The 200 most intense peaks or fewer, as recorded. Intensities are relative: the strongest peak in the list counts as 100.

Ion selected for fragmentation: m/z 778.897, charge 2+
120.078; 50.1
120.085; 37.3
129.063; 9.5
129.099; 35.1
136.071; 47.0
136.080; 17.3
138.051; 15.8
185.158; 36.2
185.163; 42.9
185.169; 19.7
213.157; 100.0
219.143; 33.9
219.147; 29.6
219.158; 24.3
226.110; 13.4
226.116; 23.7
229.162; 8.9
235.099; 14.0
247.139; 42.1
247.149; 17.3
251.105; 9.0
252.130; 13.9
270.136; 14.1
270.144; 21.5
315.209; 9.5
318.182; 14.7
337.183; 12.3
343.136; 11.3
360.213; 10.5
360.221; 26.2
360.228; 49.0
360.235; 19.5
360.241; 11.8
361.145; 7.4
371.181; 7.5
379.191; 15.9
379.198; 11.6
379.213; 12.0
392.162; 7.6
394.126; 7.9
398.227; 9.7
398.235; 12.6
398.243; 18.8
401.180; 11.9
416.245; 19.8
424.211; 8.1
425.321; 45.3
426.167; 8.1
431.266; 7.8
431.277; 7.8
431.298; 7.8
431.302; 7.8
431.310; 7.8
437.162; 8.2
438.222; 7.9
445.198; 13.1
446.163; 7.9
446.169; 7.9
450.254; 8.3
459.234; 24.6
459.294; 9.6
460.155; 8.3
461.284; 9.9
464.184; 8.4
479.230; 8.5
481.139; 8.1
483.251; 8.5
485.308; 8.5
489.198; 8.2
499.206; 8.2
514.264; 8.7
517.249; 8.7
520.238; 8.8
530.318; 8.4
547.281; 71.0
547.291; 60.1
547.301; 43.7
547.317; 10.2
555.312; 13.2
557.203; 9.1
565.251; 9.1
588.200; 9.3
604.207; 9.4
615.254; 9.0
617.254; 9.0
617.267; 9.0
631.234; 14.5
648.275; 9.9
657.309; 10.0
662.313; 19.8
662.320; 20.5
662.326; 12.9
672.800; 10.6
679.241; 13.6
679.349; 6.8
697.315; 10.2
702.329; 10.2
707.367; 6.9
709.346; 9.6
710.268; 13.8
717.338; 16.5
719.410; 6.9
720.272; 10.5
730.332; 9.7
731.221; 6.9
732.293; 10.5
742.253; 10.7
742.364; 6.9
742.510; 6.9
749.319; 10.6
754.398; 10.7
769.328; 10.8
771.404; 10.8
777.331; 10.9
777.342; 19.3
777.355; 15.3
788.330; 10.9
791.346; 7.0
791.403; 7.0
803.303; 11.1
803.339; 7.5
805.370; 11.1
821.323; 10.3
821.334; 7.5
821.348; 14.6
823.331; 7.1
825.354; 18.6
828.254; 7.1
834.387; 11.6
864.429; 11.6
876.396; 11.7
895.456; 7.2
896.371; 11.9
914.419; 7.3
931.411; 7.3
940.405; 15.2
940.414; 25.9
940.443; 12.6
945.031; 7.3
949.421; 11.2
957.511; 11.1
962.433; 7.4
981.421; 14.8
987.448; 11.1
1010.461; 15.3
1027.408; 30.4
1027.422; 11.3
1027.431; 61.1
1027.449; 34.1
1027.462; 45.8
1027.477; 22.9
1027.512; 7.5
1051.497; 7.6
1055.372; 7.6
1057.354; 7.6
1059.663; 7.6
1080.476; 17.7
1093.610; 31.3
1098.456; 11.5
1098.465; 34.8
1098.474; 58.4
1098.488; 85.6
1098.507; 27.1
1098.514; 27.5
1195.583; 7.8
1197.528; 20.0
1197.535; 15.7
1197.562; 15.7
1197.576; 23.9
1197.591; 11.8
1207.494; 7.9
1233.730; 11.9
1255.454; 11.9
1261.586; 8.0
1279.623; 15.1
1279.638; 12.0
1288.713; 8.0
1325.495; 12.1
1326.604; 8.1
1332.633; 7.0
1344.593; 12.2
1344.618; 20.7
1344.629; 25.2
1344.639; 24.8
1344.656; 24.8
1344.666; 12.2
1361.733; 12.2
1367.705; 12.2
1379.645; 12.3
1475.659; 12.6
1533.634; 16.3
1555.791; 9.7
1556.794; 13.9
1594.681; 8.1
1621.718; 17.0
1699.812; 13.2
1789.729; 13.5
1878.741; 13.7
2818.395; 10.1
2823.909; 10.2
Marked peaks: 379.198: y3+, 547.291: y5+, 662.320: y6+, 940.405: y8+, 1027.449: y9+, 1098.474: y10+, 1197.535: y11+, 1344.618: y12+, 672.800: y12++, 213.157: b2+, 360.228: b3+, 459.294: b4+, 530.318: b5+, 895.456: b8+, 1010.461: b9+, 1279.623: b12+, 1080.476: y10-H2O+, 1326.604: y12-H2O+, 1261.586: b12-H2O+, 185.163: a2+, 431.302: a4+, 252.130: int. PAT-H2O, 270.144: int. PAT, 318.182: int. FVA, 394.126: int. YDD, 398.243: int. PATK, 437.162: int. ASYD, 120.078: immonium F
Best hit: LVFVASYDDPATKM
Probability correct: 0.99
Mods: none | Formula: C71H109N15O22S | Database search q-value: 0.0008 | Order not fixed by the main ion series: L1-V2, Y7-D8, P10-A11, K13-M14

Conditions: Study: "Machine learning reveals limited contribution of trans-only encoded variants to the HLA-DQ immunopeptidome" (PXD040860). Source organism: Homo sapiens. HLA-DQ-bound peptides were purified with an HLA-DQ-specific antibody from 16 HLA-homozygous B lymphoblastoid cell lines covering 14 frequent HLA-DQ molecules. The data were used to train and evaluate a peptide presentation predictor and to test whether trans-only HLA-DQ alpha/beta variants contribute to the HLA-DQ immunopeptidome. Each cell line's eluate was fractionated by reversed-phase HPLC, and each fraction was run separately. The sample: run type: fraction series; strain: IHW09061; material: HLA-homozygous B lymphoblastoid cells; medium: RPMI with 15% fetal bovine serum and sodium pyruvate; extract: HLA-DQ-bound peptides (SPVL3 antibody affinity eluate); fraction: RP-HPLC fraction 22. Protease treatment was omitted before the peptides were measured. Instrument of acquisition: TripleTOF 5600.